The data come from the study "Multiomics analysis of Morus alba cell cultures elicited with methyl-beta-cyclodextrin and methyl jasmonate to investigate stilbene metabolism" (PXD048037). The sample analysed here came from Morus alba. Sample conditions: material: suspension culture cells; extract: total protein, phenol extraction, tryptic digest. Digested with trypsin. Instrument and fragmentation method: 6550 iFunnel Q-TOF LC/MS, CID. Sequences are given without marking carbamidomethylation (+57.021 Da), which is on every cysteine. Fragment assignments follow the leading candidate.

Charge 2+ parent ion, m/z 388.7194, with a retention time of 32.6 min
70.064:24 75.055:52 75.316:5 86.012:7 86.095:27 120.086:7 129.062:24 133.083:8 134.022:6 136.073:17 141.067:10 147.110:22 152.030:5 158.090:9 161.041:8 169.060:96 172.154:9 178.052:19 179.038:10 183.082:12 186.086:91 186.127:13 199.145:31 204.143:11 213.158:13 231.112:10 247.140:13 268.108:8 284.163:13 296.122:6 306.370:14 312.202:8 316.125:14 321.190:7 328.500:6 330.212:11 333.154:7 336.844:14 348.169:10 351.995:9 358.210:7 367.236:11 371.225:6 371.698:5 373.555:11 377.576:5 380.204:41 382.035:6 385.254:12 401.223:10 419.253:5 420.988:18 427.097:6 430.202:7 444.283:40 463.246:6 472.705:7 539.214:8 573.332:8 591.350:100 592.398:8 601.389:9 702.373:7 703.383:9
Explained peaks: y1+ +K (147.110), y4+ +PLS (444.283), y5+ +F (591.350), b2+ +GQ (186.086), b3+ +F (333.154), b4+ +P (430.202), y5-H2O+ (573.332), y6-NH3+ (702.373), b2-NH3+ (169.060), b3-NH3+ (316.125), a2+ (158.090), prec-NH3++ (380.204), int. FPL (358.210), immonium P (70.064), immonium L/I (86.095)
Best hit: GQFPLSK
Estimated confidence: 75%